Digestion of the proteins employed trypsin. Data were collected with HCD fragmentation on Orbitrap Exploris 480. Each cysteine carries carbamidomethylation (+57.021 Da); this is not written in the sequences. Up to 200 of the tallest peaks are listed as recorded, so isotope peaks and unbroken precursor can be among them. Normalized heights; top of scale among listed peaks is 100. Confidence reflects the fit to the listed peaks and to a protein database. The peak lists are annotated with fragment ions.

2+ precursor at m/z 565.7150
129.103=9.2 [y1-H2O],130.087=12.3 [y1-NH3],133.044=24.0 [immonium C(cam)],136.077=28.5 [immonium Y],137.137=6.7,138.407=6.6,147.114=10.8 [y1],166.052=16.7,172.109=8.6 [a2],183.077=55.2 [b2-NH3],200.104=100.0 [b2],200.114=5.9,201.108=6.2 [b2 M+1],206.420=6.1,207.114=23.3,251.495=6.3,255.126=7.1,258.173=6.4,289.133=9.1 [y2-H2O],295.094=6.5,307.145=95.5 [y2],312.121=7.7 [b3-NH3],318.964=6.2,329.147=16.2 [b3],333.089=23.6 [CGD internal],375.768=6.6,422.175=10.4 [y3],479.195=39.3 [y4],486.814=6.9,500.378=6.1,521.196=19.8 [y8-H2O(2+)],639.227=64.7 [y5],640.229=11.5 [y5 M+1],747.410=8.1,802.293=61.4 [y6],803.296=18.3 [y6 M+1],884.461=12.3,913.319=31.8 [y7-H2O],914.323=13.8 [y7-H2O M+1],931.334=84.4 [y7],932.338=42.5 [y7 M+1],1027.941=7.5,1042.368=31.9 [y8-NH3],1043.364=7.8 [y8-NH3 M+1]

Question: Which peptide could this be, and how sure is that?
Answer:
* AQEYCGDCK [0.99]

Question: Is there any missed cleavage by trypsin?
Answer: No missed cleavages.

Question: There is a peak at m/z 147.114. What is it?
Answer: m/z 147.114: y1, the last residue (K), charge 1+.

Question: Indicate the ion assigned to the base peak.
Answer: For m/z 200.104, the assignment is b2: the first 2 residues (AQ), charge 1+.

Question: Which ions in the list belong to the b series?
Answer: b2 and b3.